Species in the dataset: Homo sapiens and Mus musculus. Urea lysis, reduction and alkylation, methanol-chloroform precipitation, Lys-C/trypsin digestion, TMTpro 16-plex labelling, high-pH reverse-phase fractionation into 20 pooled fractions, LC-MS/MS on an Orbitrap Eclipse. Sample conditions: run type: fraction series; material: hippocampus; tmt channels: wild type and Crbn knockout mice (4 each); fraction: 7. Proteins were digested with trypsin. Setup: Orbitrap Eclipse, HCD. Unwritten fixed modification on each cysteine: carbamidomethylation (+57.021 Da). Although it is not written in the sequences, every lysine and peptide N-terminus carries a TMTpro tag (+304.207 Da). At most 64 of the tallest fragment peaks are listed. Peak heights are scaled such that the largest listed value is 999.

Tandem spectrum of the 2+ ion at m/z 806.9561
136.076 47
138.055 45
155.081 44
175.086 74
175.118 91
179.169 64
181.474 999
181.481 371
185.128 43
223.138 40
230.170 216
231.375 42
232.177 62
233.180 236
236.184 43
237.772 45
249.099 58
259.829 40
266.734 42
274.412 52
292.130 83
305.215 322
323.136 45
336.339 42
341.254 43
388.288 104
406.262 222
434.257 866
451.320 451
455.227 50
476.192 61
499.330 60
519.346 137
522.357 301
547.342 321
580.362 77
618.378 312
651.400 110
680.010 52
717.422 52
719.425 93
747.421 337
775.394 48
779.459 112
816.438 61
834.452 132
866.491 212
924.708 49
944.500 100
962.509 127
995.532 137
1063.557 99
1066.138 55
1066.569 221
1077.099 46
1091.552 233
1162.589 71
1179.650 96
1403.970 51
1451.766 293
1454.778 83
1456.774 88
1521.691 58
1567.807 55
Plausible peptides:
1. EIAESQEAK (confidence 0.99)
Modifications: only the fixed ones; Theoretical neutral mass: 1611.8965 Da; Intensity explained: 55%; Cleavages seen: 8 of 8; Residues whose order the peaks leave open: none
Peaks accounted for: int. IA at 185.128, intact tag at 305.215, a1 at 406.262, b1 at 434.257, y1 at 451.320, a2 at 519.346, y2 at 522.357, b2 at 547.342, b3 at 618.378, y3 at 651.400, a4 at 719.425, b4 at 747.421, y4 at 779.459, b5-H2O at 816.438, b5 at 834.452, y5 at 866.491, b6-H2O at 944.500, b6 at 962.509, y6 at 995.532, a7 at 1063.557, y7 at 1066.569, b7 at 1091.552, b8 at 1162.589, y8 at 1179.650